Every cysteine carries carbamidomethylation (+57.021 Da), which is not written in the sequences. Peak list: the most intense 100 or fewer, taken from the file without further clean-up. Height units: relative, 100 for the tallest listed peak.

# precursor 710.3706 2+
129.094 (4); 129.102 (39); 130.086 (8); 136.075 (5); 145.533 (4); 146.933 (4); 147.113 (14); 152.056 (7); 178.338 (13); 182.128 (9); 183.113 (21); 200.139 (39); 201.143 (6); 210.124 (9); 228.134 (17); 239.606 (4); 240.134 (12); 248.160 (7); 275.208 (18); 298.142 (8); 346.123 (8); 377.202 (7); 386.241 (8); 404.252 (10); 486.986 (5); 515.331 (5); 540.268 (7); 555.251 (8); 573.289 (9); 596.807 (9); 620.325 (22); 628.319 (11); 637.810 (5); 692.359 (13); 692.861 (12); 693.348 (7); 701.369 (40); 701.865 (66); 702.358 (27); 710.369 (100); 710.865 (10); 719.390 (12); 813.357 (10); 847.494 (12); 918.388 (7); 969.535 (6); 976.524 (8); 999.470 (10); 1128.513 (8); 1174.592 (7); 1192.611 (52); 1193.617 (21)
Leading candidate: QVSEEKVTDEKK [high]
PTMs: none; Error: +1.0 ppm; Explained intensity: 73%; Order not fixed by the main ion series: Q1-V2, S3-E4, T8-D9
Fragment annotation: 710.369 = precursor^2+ | 701.865 = precursor-17^2+ | 1192.611 = y10 | 701.369 = precursor-18^2+ | 129.102 = y1-18 | 200.139 = a2 | 620.325 = y5 | 1193.617 = y10 iso1 | 275.208 = y2 | 228.134 = b2 | 147.113 = y1 | 719.390 = y6 | 847.494 = y7 | 628.319 = b11-18^2+ | 404.252 = y3 | 999.470 = b9-17 | 710.865 = precursor^2+ iso1 | 596.807 = y10^2+ | 210.124 = b2-18 | 386.241 = y3-18 | 976.524 = y8 | 555.251 = b5-18 | 346.123 = internal SEE | 298.142 = b3-17 | 1128.513 = b10-17 | 130.086 = y1-17 | 1174.592 = y10-18 | 201.143 = a2 iso1

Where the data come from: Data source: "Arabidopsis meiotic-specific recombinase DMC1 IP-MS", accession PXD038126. Species: Arabidopsis thaliana. Anti-FLAG immunoprecipitation; reduction with DTT, acrylamide alkylation, FASP trypsin digestion; nanoLC (EASY-nLC 1200, C18) coupled to Orbitrap Fusion Lumos, HCD data-dependent MS/MS; Proteome Discoverer/Mascot search with lysine ubiquitination. The enzyme used for digestion was trypsin. The fragmentation method was HCD, and the measurements were made on Orbitrap Fusion Lumos.